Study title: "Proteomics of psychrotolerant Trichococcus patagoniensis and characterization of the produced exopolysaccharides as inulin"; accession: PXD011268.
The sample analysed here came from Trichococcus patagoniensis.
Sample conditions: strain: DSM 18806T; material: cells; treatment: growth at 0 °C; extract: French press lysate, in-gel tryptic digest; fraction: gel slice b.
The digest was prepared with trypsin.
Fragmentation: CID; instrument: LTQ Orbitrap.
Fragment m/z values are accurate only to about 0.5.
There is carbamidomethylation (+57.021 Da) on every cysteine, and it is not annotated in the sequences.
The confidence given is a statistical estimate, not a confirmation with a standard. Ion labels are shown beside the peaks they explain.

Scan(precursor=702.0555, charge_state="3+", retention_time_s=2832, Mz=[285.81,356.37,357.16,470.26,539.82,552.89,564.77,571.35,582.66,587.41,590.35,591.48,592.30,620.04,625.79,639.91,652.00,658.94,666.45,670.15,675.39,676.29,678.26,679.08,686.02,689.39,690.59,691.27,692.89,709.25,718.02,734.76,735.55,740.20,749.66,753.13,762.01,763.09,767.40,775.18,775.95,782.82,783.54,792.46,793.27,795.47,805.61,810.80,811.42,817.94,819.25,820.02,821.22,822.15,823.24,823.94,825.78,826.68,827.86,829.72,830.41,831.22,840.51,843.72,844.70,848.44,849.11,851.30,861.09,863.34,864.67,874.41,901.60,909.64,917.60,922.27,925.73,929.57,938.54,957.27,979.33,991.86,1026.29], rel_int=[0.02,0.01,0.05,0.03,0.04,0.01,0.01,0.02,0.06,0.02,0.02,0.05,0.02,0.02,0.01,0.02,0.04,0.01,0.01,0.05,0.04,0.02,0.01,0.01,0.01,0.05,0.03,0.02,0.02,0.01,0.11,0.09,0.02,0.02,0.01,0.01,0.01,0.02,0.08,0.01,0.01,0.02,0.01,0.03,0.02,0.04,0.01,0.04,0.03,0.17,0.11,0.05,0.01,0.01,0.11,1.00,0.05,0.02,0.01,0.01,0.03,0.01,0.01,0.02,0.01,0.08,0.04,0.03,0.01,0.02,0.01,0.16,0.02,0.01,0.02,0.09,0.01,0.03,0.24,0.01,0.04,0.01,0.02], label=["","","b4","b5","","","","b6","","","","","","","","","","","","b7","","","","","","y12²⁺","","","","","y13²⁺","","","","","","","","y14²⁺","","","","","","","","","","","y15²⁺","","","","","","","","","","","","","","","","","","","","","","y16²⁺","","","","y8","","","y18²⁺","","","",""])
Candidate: DLGALTVGVVTRPFTFEGPK - confident
Modifications: none | Elemental formula: C97H154N24O28 | Mass error: +3.9 ppm | Cleavages seen: 7 of 19 | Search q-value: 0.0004 | Protein: Cell division protein FtsZ (ftsZ, A0A2T5IR51) | Location: 124-143 | Taxon: Trichococcus patagoniensis | Observed mass: 2103.145 Da